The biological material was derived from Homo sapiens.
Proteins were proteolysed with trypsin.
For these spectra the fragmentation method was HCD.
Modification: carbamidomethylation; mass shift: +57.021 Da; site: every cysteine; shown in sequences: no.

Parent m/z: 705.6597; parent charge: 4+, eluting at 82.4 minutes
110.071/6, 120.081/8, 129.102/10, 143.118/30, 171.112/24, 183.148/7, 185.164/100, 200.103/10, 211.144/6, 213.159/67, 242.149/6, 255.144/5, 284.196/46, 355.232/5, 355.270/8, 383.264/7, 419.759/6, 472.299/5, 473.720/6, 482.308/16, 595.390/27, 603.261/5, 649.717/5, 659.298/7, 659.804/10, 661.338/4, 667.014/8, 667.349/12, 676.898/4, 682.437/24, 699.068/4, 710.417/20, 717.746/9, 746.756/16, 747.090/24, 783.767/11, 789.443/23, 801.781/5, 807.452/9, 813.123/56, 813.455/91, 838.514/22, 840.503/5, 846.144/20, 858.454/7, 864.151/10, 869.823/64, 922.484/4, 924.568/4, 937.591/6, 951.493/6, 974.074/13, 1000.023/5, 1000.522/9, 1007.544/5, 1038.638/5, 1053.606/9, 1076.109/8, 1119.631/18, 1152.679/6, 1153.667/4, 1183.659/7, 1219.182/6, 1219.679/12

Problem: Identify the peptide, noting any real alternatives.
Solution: LVAVAQSGFPLRVESINTVKDLPLPR (99%)

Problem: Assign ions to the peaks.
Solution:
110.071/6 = none, 120.081/8 = imm. F, 129.102/10 = none, 143.118/30 = internal VA-CO, 171.112/24 = internal VA, 183.148/7 = internal PL-CO, 185.164/100 = a2, 200.103/10 = internal AQ, 211.144/6 = internal PL, 213.159/67 = b2, 242.149/6 = internal AVA, 255.144/5 = y2-NH3, 284.196/46 = b3, 355.232/5 = none, 355.270/8 = a4, 383.264/7 = b4, 419.759/6 = y7^2, 472.299/5 = none, 473.720/6 = none, 482.308/16 = y4, 595.390/27 = y5, 603.261/5 = none, 649.717/5 = y17^3, 659.298/7 = none, 659.804/10 = none, 661.338/4 = none, 667.014/8 = none, 667.349/12 = none, 676.898/4 = y12^2, 682.437/24 = none, 699.068/4 = none, 710.417/20 = y6, 717.746/9 = y19^3, 746.756/16 = y20^3, 747.090/24 = y20^3 M+1, 783.767/11 = none, 789.443/23 = y21^3, 801.781/5 = none, 807.452/9 = none, 813.123/56 = y22^3, 813.455/91 = y22^3 M+1, 838.514/22 = y7, 840.503/5 = none, 846.144/20 = y23^3, 858.454/7 = none, 864.151/10 = none, 869.823/64 = y24^3, 922.484/4 = none, 924.568/4 = none, 937.591/6 = none, 951.493/6 = none, 974.074/13 = y17^2, 1000.023/5 = none, 1000.522/9 = none, 1007.544/5 = none, 1038.638/5 = none, 1053.606/9 = none, 1076.109/8 = y19^2, 1119.631/18 = y20^2, 1152.679/6 = y10, 1153.667/4 = none, 1183.659/7 = y21^2, 1219.182/6 = y22^2, 1219.679/12 = y22^2 M+1

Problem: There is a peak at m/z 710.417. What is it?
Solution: m/z 710.417 = y6; the last 6 residues (DLPLPR), charge 1+.

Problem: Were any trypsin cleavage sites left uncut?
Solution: Missed cleavage count: 2; located after R12 and K20.